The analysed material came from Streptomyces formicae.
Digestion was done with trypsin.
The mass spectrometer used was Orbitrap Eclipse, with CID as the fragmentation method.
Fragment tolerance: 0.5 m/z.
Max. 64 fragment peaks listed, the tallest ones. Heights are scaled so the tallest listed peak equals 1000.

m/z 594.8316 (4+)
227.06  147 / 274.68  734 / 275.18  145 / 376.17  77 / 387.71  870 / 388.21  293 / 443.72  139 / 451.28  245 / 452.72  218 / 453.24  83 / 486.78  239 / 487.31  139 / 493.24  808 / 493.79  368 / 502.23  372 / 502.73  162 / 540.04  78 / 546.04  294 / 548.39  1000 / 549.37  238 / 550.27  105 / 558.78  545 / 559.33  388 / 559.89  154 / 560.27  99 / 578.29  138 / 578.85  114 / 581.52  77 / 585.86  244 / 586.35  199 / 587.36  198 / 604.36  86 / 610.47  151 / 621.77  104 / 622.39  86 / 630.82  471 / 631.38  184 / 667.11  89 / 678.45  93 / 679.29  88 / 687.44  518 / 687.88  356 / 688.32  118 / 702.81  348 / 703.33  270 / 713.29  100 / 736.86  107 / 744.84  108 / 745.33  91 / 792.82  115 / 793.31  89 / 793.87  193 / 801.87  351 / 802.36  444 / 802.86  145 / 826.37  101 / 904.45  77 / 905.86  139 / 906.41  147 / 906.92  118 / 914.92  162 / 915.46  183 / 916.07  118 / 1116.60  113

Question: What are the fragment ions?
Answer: 274.68 y2^2+ | 376.17 b1 | 387.71 y4^2+ | 451.28 y1 | 486.78 y6^2+ | 548.39 y2 | 549.37 y2 isotope | 558.78 b8^2+ | 630.82 y9^2+ | 687.44 y10^2+ | 702.81 b11^2+ | 736.86 y11^2+ | 802.36 b13^2+ | 904.45 b6 | 915.46 b15^2+ | 1116.60 b8

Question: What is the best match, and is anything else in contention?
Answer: [TMTpro]-APSGWTVISNSPTPEPK[TMTpro] (secure, 99%)